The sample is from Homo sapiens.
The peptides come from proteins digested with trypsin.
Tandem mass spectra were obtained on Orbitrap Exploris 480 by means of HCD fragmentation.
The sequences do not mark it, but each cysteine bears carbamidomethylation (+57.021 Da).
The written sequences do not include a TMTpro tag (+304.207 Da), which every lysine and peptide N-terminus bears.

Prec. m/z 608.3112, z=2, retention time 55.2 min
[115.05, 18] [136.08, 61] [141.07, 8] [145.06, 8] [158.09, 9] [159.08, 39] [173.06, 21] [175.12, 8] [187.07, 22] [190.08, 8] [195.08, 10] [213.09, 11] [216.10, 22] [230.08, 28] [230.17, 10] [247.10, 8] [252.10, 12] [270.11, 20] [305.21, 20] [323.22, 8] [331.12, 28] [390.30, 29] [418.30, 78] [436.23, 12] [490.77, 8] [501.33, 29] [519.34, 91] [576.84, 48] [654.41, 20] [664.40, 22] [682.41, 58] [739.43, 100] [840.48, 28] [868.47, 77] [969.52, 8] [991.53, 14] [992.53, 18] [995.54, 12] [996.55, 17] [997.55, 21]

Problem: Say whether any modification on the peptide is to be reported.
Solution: Negative.

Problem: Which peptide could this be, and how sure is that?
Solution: ITYGETGGN (confident)

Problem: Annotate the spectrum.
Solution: 115.05: y1-18, 136.08: Imm-Y, 141.07: int. TG-18, 159.08: int. TG, 173.06: y2-17, 187.07: int. GE, 190.08: y2, 216.10: int. TGG, 230.08: y3-17, 247.10: y3, 305.21: intact tag, 331.12: y4-17, 390.30: a1, 418.30: b1, 501.33: b2-18, 519.34: b2, 654.41: a3, 664.40: b3-18, 682.41: b3, 739.43: b4, 840.48: a5, 868.47: b5, 969.52: b6